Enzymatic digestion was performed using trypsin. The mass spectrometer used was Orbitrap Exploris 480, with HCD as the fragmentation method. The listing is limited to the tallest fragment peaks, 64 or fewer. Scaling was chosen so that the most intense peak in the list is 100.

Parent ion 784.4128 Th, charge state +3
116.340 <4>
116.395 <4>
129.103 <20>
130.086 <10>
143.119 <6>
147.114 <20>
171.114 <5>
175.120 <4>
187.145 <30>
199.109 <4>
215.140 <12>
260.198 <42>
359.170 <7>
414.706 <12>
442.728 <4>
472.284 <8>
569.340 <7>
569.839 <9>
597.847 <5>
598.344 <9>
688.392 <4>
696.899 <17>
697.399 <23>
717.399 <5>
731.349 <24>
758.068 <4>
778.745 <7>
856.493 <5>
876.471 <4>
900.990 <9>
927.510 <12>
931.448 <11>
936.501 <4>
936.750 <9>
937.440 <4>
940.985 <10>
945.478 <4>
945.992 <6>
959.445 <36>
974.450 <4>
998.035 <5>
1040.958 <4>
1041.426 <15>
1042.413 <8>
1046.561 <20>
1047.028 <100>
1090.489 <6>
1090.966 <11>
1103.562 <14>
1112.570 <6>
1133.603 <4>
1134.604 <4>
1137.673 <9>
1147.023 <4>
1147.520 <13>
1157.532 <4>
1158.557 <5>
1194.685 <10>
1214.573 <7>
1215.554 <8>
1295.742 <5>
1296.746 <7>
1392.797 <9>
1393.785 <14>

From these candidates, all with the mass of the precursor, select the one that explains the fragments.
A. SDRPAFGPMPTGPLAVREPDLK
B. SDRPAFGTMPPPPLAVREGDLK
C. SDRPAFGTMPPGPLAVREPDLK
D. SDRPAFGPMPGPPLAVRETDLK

The peptide is SDRPAFGPMPTGPLAVREPDLK (A). Matched fragment ions of the b and y series: 17 for A, 8 for B, 13 for C and 9 for D.

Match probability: 0.99
Peak identities: 147.114 y1; 260.198 y2; 472.284 y4; 856.493 y7; 1137.673 y10; 569.340 y10²⁺; 1194.685 y11; 597.847 y11²⁺; 1295.742 y12; 1392.797 y13; 696.899 y13²⁺; 359.170 b3; 731.349 b7; 414.706 b8²⁺; 959.445 b9; 1157.532 b11; 1214.573 b12; 129.103 y1-H2O; 130.086 y1-NH3; 688.392 y13-NH3²⁺; 931.448 a9; 778.745 prec-NH3³⁺; 569.839 y10²⁺ isotope; 697.399 y13²⁺ isotope; 1296.746 y12 isotope